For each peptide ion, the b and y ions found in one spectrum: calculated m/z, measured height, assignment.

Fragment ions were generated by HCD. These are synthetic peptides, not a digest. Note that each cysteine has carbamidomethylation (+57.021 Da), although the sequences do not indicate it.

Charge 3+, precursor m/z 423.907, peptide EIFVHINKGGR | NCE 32
BEGIN PEAKS
- 145.085,1 [y3^2+]
- 175.119,7 [y1]
- 232.140,3 [y2]
- 243.134,3 [b2]
- 266.154,3 [y5^2+]
- 289.162,22 [y3]
- 322.696,4 [y6^2+]
- 370.211,1 [b6^2+]
- 390.202,1 [b3]
- 391.225,100 [y7^2+]
- 417.257,10 [y4]
- 440.759,23 [y8^2+]
- 489.271,2 [b4]
- 514.293,29 [y9^2+]
- 531.300,41 [y5]
- 570.835,1 [y10^2+]
- 644.384,39 [y6]
- 781.443,12 [y7]
- 853.457,1 [b7]
- 880.511,1 [y8]
END PEAKS

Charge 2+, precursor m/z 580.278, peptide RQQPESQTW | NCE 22
BEGIN PEAKS
- 205.097,65 [y1]
- 285.167,6 [b2]
- 306.145,71 [y2]
- 320.164,3 [b5^2+]
- 363.680,2 [b6^2+]
- 413.226,66 [b3]
- 427.709,5 [b7^2+]
- 434.203,5 [y3]
- 478.233,64 [b8^2+]
- 510.278,2 [b4]
- 521.235,6 [y4]
- 639.321,28 [b5]
- 650.278,1 [y5]
- 726.353,17 [b6]
- 747.331,41 [y6]
- 854.411,87 [b7]
- 875.389,3 [y7]
- 955.459,100 [b8]
END PEAKS

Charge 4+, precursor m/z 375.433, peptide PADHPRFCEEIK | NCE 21
BEGIN PEAKS
- 147.113,17 [y1]
- 169.097,1 [b2]
- 211.095,42 [b4^2+]
- 225.450,1 [b6^3+]
- 260.197,27 [y2]
- 284.124,8 [b3]
- 327.817,3 [b8^3+]
- 337.672,1 [b6^2+]
- 360.183,54 [y8^3+]
- 370.831,14 [b9^3+]
- 389.239,4 [y3]
- 405.869,8 [y9^3+]
- 413.194,1 [y6^2+]
- 413.845,28 [b10^3+]
- 421.183,13 [b4]
- 444.212,4 [y10^3+]
- 467.891,40 [y11^3+]
- 491.222,8 [b8^2+]
- 518.282,4 [y4]
- 539.771,100 [y8^2+]
- 555.743,23 [b9^2+]
- 608.301,5 [y9^2+]
- 620.264,43 [b10^2+]
- 825.381,1 [y6]
END PEAKS

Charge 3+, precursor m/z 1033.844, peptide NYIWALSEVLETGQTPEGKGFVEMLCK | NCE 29
BEGIN PEAKS
- 147.113,24 [y1]
- 278.114,84 [b2]
- 307.143,33 [y2]
- 391.198,100 [b3]
- 551.268,16 [y4]
- 577.277,29 [b4]
- 648.314,32 [b5]
- 680.311,21 [y5]
- 697.844,16 [y12^2+]
- 748.368,22 [y13^2+]
- 761.398,21 [b6]
- 779.379,31 [y6]
- 812.397,17 [y14^2+]
- 840.908,20 [y15^2+]
- 891.432,20 [y16^2+]
- 955.953,38 [y17^2+]
- 1062.029,47 [y19^2+]
- 1168.585,25 [y10]
- 1170.067,26 [y21^2+]
- 1226.609,52 [y22^2+]
- 1262.127,67 [y23^2+]
- 1297.628,25 [y11]
- 1355.167,70 [y24^2+]
- 1394.681,58 [y12]
- 1411.709,35 [y25^2+]
- 1476.737,16 [b13]
END PEAKS